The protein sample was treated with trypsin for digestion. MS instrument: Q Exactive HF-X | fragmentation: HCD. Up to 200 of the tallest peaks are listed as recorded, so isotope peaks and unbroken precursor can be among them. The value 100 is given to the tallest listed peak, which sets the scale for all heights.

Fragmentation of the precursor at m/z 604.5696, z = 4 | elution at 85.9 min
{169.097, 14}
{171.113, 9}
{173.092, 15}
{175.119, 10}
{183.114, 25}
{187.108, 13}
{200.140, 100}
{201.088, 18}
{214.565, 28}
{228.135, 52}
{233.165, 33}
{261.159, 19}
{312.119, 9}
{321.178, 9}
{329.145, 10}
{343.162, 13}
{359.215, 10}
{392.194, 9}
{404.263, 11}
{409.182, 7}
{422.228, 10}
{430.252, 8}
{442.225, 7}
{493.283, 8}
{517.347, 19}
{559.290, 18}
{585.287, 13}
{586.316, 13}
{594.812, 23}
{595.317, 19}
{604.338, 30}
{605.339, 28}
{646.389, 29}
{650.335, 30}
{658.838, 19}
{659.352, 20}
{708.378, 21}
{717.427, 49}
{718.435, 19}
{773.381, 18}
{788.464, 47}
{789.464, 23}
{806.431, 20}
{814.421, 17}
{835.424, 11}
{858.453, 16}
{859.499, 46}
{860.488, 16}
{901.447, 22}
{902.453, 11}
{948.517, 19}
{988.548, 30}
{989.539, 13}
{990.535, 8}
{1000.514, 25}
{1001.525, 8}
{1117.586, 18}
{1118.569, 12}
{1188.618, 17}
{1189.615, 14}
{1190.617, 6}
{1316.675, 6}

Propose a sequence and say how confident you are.
NLDVMKEAVVQAEEAAAEITRK, 0.99

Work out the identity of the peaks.
- y3, 404.26
- y4, 517.35
- y5, 646.39
- y6, 717.43
- y6²⁺, 359.22
- y7, 788.46
- y8, 859.50
- y8²⁺, 430.25
- y9, 988.55
- y10, 1117.59
- y10²⁺, 559.29
- y11, 1188.62
- y11²⁺, 594.81
- y12, 1316.68
- y12²⁺, 658.84
- y13²⁺, 708.38
- b2, 228.14
- b3, 343.16
- b4, 442.23
- b8, 901.45
- b9, 1000.51
- y12-NH3²⁺, 650.34
- a2, 200.14
- internal-AV, 171.11
- internal-EA-CO, 173.09
- internal-EA, 201.09
- internal-QAE, 329.15
- y11²⁺+i, 595.32
- y6+i, 718.44
- y7+i, 789.46
- b8+i, 902.45
- b9+i, 1001.53
- y11+i, 1189.62
- y11+2i, 1190.62

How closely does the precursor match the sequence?
The error is +0.7 ppm relative to the theoretical m/z of 604.5692.

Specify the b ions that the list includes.
b2, b3, b4, b8 and b9.

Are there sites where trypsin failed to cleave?
2, after K6 and R21.

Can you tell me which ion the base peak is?
The signal at m/z 200.140 corresponds to a2, namely the first 2 residues (NL), charge 1+, minus CO.